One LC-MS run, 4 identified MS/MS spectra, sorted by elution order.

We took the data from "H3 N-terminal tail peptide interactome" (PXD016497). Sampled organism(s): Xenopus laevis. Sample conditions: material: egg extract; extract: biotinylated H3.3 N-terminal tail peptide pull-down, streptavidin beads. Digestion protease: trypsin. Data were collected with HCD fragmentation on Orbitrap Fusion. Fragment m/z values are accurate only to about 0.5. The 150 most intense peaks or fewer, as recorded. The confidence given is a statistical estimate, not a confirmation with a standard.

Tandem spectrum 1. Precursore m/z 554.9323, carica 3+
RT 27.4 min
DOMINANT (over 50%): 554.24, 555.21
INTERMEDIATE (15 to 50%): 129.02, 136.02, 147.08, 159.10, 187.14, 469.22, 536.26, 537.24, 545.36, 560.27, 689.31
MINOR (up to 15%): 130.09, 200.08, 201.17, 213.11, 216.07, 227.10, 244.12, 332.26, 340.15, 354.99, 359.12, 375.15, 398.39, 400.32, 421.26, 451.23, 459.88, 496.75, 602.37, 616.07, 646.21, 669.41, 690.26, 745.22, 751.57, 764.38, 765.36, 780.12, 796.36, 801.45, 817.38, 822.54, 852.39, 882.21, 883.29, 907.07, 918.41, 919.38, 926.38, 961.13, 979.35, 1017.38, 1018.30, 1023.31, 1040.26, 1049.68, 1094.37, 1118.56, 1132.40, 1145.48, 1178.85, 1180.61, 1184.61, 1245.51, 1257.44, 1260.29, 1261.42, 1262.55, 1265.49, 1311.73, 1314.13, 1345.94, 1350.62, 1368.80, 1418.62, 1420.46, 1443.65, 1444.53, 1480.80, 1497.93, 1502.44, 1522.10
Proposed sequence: SVTNEDVTQEDLGGAK (0.99)
Mods: none
Measured neutral mass: 1661.775 Da
Peaks accounted for: 147.08 y1+ +K, 332.26 y4+ +GGA, 560.27 y6+ +DL, 689.31 y7+ +E, 817.38 y8+ +Q, 918.41 y9+ +T, 459.88 y9++, 1017.38 y10+ +V, 1132.40 y11+ +D, 1261.42 y12+ +E, 187.14 b2+ +SV, 646.21 b6+, 745.22 b7+ +V, 129.02 y1-H2O+, 200.08 y2-H2O+, 201.17 y2-NH3+, 400.32 y8-H2O++, 159.10 a2+, 690.26 y7+ M+1, 919.38 y9+ M+1

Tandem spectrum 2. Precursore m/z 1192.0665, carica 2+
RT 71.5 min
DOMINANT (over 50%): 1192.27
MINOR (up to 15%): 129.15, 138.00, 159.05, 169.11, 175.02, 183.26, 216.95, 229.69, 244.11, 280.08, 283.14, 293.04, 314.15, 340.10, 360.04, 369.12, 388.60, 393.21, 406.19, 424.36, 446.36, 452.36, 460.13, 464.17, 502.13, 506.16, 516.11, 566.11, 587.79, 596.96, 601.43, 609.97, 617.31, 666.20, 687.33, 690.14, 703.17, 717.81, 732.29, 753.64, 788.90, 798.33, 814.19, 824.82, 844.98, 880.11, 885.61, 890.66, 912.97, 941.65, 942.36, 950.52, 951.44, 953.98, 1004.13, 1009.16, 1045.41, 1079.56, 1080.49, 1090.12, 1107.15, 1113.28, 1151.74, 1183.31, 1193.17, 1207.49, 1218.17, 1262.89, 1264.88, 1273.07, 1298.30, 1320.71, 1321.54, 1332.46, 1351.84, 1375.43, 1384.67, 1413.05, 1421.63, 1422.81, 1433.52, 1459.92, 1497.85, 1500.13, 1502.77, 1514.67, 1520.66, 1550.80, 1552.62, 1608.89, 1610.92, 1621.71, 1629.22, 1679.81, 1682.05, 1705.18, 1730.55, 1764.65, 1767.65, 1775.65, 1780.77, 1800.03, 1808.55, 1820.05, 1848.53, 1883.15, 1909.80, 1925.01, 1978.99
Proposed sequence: GLSEDTTEETLKEAFDGSINAR (0.99)
Mods: none
Measured neutral mass: 2382.118 Da
Peaks accounted for: 175.02 y1+ +R, 360.04 y3+ +NA, 617.31 y6+ +GSI, 732.29 y7+ +D, 950.52 y9+ +AF, 1079.56 y10+ +E, 1207.49 y11+ +K, 1320.71 y12+ +L, 1421.63 y13+ +T, 1550.80 y14+ +E, 1679.81 y15+ +E, 1780.77 y16+ +T, 941.65 y17++ +T, 1107.15 y20++ +SED, 502.13 b5+, 1433.52 b13+, 1978.99 y18-H2O+, 369.12 b4-H2O+, 1045.41 b10-H2O+, 1183.31 prec-H2O++, 951.44 y9+ M+1, 1080.49 y10+ M+1, 1321.54 y12+ M+1

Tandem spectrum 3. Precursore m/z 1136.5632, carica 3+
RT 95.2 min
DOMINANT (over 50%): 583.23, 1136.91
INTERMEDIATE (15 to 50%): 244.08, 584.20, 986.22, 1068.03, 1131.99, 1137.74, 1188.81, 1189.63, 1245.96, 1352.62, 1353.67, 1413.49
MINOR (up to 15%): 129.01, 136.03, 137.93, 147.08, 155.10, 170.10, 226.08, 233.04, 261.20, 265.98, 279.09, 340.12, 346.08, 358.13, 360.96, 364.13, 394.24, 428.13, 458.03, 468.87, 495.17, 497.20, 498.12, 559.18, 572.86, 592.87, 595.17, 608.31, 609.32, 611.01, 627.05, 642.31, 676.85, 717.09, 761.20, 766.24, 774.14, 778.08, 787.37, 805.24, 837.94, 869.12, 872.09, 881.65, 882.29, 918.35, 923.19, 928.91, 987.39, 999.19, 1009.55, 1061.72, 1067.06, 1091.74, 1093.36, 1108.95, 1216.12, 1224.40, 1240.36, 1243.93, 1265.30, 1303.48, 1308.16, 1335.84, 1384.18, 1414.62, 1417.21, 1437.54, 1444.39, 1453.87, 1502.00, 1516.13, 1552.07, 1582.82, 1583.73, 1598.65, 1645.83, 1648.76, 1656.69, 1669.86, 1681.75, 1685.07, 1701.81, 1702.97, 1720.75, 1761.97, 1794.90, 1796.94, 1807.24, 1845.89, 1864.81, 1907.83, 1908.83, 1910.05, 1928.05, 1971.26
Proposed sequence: YDTDFYILDKYPLAVRPFYTMPDPQNPK (0.99)
Mods: none
Measured neutral mass: 3406.668 Da
Peaks accounted for: 147.08 y1+ +K, 244.08 y2+ +P, 358.13 y3+ +N, 583.23 y5+ +PQ, 986.22 y17++, 1068.03 y18++ +Y, 1131.99 y19++ +K, 1245.96 y21++ +LD, 1384.18 y23++ +YI, 279.09 b2+ +YD, 495.17 b4+ +TD, 642.31 b5+ +F, 805.24 b6+ +Y, 918.35 b7+ +I, 1437.54 b11+, 1413.49 b23++, 1582.82 b26++ +PQN, 129.01 y1-H2O+, 226.08 y2-H2O+, 340.12 y3-H2O+, 1701.81 b14-NH3+, 136.03 imm(Y), 584.20 y5+ M+1, 1702.97 b14-NH3+ M+1

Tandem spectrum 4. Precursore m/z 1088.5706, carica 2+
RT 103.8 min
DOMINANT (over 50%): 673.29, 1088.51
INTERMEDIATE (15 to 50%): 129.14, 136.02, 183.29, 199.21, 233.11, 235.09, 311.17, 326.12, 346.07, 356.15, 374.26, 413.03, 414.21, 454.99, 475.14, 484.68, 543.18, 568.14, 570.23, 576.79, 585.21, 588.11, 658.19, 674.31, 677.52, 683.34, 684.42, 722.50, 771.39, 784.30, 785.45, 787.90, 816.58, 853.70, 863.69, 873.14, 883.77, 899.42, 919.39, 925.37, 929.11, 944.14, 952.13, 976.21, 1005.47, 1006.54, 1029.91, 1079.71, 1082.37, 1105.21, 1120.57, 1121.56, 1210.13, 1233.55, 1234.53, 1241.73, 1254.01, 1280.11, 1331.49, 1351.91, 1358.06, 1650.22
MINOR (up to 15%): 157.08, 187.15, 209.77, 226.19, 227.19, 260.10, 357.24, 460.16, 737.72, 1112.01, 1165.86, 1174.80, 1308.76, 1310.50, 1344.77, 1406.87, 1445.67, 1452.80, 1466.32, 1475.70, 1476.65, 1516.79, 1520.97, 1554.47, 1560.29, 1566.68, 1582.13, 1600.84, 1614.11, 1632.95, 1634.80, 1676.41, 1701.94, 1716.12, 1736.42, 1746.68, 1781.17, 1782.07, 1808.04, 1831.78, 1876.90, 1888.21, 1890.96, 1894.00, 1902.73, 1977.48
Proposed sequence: TMLELLNQLDGFQPTTQVK (0.99)
Mods: none
Measured neutral mass: 2175.127 Da
Peaks accounted for: 374.26 y3+ +QVK, 673.29 y6+ +PTT, 1005.47 y9+ +GFQ, 1120.57 y10+ +D, 1233.55 y11+ +L, 1475.70 y13+ +NQ, 233.11 b2+ +TM, 346.07 b3+ +L, 588.11 b5+ +EL, 1600.84 b14+, 356.15 y3-H2O+, 784.30 y7-NH3+, 570.23 b5-H2O+, 683.34 b6-H2O+, 925.37 b8-H2O+, 475.14 b4+ or y4+, 1079.71 prec-H2O++, 674.31 y6+ M+1, 1234.53 y11+ M+1